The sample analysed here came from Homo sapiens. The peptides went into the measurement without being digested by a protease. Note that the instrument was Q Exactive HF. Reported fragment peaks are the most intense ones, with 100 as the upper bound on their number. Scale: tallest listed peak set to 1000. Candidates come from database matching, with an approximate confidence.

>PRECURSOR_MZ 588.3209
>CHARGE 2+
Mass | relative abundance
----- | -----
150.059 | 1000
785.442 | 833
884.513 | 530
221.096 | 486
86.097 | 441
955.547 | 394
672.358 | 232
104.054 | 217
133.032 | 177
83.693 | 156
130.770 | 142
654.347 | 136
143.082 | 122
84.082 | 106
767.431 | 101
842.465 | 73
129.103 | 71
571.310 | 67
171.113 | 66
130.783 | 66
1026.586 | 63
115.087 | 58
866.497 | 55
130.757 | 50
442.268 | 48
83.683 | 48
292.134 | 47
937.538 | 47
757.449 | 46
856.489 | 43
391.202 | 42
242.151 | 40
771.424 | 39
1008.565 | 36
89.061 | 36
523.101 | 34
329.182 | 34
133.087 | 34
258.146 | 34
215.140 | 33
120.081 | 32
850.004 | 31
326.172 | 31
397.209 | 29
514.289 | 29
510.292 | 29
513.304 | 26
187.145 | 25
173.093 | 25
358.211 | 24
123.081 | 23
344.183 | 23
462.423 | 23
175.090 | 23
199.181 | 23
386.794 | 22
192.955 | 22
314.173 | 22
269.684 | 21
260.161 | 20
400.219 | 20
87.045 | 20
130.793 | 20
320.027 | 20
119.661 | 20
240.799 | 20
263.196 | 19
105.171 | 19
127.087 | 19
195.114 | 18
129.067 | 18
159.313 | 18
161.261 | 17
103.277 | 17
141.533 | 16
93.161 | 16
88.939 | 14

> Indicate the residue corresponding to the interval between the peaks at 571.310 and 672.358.
The residue matching the gap of 101.048 is threonine (T), residue mass 101.048.

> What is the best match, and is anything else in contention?
KEAIETIVAAM [99%]

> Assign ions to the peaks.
{"84.082": "immonium K-NH3", "86.097": "immonium L/I", "104.054": "immonium M", "115.087": "internal AA-CO", "143.082": "internal AA", "150.059": "y1", "171.113": "internal VA", "187.145": "internal TI-CO", "215.140": "internal TI", "221.096": "y2", "242.151": "internal VAA", "258.146": "b2", "292.134": "y3", "314.173": "internal EAI", "326.172": "internal IET-H2O", "329.182": "b3", "344.183": "internal IET", "391.202": "y4", "442.268": "b4", "571.310": "b5", "654.347": "b6-H2O", "672.358": "b6", "757.449": "a7", "767.431": "b7-H2O", "785.442": "b7", "866.497": "b8-H2O", "884.513": "b8", "937.538": "b9-H2O", "955.547": "b9", "1008.565": "b10-H2O", "1026.586": "b10"}

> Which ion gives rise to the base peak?
The peak at m/z 150.059 belongs to y1, i.e. the last residue (M), charge 1+.

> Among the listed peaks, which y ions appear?
y1, y2, y3 and y4.

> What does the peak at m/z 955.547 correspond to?
That's b9 at m/z 955.547, in other words the first 9 residues (KEAIETIVA), charge 1+.

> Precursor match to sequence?
Theoretical m/z 588.3207; mass error +0.4 ppm.